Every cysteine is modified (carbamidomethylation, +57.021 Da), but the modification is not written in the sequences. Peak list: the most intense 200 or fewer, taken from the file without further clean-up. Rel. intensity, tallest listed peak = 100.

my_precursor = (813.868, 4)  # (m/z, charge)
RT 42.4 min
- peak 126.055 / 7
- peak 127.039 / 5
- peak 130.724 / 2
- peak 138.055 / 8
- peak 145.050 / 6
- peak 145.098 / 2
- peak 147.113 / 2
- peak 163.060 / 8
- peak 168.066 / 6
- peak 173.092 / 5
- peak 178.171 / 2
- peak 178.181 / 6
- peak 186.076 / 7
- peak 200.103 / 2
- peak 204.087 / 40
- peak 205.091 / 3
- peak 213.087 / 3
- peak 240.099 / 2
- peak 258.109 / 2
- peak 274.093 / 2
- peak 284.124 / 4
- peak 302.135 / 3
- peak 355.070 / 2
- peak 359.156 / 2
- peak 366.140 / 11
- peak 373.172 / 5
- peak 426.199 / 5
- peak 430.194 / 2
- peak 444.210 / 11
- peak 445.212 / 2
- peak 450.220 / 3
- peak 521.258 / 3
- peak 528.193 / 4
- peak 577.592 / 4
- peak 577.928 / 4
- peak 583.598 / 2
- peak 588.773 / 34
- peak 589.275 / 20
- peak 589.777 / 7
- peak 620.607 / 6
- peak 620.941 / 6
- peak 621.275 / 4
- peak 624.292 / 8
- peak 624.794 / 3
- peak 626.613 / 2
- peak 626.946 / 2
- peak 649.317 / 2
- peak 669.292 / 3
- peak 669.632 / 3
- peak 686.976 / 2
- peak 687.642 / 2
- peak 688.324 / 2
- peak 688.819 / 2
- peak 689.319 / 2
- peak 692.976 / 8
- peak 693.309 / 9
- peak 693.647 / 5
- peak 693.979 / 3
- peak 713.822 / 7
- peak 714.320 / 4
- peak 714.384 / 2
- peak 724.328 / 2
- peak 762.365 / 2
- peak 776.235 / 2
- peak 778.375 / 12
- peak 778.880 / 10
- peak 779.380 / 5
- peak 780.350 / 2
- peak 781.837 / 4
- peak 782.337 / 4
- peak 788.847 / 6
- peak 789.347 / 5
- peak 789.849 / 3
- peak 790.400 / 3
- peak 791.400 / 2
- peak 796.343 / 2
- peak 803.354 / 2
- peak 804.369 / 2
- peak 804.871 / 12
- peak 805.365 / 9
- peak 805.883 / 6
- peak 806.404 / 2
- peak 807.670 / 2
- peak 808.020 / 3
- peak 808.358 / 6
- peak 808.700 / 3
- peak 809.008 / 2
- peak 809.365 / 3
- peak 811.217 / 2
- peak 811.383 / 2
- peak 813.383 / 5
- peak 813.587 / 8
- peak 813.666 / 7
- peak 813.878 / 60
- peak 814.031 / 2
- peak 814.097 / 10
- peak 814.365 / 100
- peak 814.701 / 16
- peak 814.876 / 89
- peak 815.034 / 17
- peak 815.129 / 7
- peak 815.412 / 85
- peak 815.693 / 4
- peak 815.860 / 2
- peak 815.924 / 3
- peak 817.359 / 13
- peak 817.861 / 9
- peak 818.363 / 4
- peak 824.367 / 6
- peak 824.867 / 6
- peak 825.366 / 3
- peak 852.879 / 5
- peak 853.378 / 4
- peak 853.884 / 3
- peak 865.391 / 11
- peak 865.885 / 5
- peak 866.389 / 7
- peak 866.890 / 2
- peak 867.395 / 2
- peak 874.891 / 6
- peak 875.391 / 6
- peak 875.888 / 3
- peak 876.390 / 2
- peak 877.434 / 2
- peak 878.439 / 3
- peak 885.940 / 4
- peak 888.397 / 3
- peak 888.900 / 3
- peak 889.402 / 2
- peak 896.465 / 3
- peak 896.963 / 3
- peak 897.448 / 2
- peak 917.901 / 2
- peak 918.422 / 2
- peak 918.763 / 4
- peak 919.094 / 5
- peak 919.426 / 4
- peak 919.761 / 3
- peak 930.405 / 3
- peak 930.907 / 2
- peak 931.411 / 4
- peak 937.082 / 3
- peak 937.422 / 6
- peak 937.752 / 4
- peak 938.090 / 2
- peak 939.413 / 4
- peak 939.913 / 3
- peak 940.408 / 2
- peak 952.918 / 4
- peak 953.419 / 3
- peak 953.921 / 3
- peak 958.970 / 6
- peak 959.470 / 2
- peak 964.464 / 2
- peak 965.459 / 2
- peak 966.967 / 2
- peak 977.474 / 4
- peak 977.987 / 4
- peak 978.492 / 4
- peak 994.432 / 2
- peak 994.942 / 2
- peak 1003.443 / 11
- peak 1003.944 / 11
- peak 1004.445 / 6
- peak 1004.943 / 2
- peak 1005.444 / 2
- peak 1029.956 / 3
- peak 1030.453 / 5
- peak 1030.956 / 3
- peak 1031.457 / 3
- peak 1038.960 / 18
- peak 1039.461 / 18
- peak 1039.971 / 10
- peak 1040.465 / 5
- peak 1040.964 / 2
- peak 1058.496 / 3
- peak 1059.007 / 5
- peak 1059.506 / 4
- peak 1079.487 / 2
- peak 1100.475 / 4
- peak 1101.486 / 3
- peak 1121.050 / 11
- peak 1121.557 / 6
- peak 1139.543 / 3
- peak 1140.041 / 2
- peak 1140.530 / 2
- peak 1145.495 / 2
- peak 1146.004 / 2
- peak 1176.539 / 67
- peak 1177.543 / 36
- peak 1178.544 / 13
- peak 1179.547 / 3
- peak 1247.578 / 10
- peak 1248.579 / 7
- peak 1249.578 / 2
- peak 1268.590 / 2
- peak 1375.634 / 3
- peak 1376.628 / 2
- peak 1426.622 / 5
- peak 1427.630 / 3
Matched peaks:
a2: 145.098
y1: 147.113
b2: 173.092
internal QA: 200.103
internal PD: 213.087
internal EQ-H2O: 240.099
internal EQ: 258.109
b3-H2O: 284.124
b3: 302.135
internal TEQ: 359.156
b4: 373.172
b5-H2O: 426.199
internal ATEQ: 430.194
b5: 444.210
b5 isotope: 445.212
y4: 450.220
y5: 521.258
y11^2+: 588.773
internal PQPHE: 589.275
b13^2+: 624.292
b13^2+ isotope: 624.794
y6: 649.317
y13^2+: 688.324
b15^2+: 724.328
b16^2+: 788.847
b16^2+ isotope: 789.347
b16^2+ 2nd isotope: 789.849
b17-NH3^2+: 815.860
b17^2+: 824.367
b17^2+ isotope: 824.867
b17^2+ 2nd isotope: 825.366
y8: 865.391
y8 isotope: 866.389
y8 2nd isotope: 867.395
b18^2+: 874.891
b18^2+ isotope: 875.391
b18^2+ 2nd isotope: 875.888
b18^2+ 3rd isotope: 876.390
b19-H2O^2+: 930.405
b19-H2O^2+ isotope: 930.907
b19-H2O^2+ 2nd isotope: 931.411
y27^3+: 937.082
y27^3+ isotope: 937.422
y27^3+ 2nd isotope: 937.752
y27^3+ 3rd isotope: 938.090
b19^2+: 939.413
b19^2+ isotope: 939.913
b19^2+ 2nd isotope: 940.408
y9: 964.464
y9 isotope: 965.459
b20-H2O^2+: 994.432
b20-H2O^2+ isotope: 994.942
b20^2+: 1003.443
b20^2+ isotope: 1003.944
b20^2+ 2nd isotope: 1004.445
b20^2+ 3rd isotope: 1004.943
b21-H2O^2+: 1029.956
b21-NH3^2+: 1030.453
b21-NH3^2+ isotope: 1030.956
b21-NH3^2+ 2nd isotope: 1031.457
b21^2+: 1038.960
b21^2+ isotope: 1039.461
b21^2+ 2nd isotope: 1039.971
b21^2+ 3rd isotope: 1040.465
y10: 1079.487
y11: 1176.539
y11 isotope: 1177.543
y11 2nd isotope: 1178.544
y11 3rd isotope: 1179.547
b13: 1247.578
b13 isotope: 1248.579
b13 2nd isotope: 1249.578
y13: 1375.634
y13 isotope: 1376.628
Proposed peptide: ATEAAPQPHEASGEAEATEQAPDVSEQADTSK (prob. 0.99)
Modified residues: none
Formula: C132H206N38O58
Monoisotopic mass: 3251.4338 Da
Explained intensity: 35%
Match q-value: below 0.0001
Protein match: Cell cycle and apoptosis regulator protein 2 (Ccar2, Q8VDP4)
Residues: 447-478
Organism: Mus musculus
Order not shown by the fragments: A1-T2, P6-G13, E14-A15, S25-E26, D29-S31

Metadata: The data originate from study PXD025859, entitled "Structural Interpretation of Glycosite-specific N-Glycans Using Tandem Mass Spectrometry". Recorded for this sample: organism: Mus musculus; material: brain; treatment: untreated; extract: MAX glycopeptide enrichment. For digestion, trypsin was used. Instrument: Orbitrap Fusion Lumos (fragmentation by HCD).